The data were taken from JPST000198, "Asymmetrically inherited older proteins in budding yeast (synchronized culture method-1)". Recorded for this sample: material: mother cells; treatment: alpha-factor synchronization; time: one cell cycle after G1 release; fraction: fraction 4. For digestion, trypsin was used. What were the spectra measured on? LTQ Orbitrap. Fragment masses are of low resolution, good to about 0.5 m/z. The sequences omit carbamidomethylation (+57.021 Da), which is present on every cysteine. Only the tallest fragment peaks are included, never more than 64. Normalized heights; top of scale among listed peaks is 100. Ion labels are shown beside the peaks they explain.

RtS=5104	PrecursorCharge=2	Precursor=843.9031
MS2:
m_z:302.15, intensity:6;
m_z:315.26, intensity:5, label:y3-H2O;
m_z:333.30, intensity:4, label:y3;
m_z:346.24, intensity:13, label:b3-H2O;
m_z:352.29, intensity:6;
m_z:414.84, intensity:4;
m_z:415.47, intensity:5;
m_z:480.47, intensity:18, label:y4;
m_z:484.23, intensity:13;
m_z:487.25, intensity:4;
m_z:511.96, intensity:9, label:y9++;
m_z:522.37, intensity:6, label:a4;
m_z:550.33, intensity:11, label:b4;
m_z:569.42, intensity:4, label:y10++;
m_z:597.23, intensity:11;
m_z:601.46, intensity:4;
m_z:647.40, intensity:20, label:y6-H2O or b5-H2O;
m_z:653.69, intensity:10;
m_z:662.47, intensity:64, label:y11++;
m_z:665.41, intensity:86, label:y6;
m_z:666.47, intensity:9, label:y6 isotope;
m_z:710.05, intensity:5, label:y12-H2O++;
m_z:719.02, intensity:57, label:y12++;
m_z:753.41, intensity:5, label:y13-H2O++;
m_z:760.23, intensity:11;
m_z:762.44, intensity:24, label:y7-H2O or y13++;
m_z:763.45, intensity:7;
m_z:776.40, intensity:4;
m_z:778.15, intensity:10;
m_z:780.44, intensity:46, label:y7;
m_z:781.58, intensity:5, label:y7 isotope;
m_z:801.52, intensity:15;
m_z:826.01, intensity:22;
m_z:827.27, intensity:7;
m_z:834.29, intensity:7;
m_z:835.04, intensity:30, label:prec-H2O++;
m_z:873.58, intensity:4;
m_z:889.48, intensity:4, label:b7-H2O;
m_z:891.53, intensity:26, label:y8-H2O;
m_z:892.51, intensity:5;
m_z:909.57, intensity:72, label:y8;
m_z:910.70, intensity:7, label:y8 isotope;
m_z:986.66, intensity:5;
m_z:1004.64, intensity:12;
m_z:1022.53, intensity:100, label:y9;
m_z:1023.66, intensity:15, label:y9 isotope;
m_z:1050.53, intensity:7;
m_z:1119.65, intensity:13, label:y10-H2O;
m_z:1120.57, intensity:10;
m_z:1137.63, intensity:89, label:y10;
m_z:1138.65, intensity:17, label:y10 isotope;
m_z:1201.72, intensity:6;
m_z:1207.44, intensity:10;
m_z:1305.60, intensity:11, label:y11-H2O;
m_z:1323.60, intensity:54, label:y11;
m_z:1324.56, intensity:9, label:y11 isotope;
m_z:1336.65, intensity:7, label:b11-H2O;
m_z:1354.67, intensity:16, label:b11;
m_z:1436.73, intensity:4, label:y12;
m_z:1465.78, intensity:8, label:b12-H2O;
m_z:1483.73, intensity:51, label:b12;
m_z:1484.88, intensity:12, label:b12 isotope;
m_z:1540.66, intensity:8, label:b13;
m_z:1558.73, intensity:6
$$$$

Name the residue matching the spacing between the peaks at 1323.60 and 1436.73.
It works out to 113.13, which fits leucine or isoleucine (L/I) (residue mass 113.08).

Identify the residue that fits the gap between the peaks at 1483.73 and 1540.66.
Between the peaks lies a gap of 56.93, matching glycine (G), for which the residue mass is 57.02.

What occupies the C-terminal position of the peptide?
K (lysine).

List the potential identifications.
YSIWDIEDGKFEGK [0.99]